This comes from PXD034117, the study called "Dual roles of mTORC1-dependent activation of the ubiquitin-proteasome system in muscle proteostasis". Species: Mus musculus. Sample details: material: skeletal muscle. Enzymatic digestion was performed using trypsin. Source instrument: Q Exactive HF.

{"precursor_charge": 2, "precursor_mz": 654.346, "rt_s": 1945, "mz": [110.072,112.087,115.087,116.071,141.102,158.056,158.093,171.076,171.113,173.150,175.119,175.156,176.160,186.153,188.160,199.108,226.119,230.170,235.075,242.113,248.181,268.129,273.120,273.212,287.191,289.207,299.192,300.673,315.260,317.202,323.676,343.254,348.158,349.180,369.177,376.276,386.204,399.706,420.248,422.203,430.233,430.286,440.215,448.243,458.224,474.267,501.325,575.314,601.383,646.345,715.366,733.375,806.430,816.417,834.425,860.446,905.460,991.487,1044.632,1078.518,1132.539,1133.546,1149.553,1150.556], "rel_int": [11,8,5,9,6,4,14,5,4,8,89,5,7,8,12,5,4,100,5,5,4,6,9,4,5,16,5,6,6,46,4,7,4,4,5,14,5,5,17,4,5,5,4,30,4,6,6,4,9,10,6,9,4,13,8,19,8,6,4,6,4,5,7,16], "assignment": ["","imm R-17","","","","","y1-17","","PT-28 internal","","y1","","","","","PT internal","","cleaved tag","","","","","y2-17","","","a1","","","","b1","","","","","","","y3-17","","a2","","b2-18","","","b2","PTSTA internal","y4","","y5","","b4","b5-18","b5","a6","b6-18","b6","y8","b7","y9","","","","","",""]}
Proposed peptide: [+229.1629]-SMPTSTALDR (99%)
Elemental formula: C51[13C]4H95N14[15N]O19S; Calculated mass: 1306.6754 Da; Intensity explained: 65%; Protein match: Phosphoglucomutase-like protein 5 (Pgm5, Q8BZF8); Residues: 339-348; Stretches of unproven order: P3-T4, L8-D9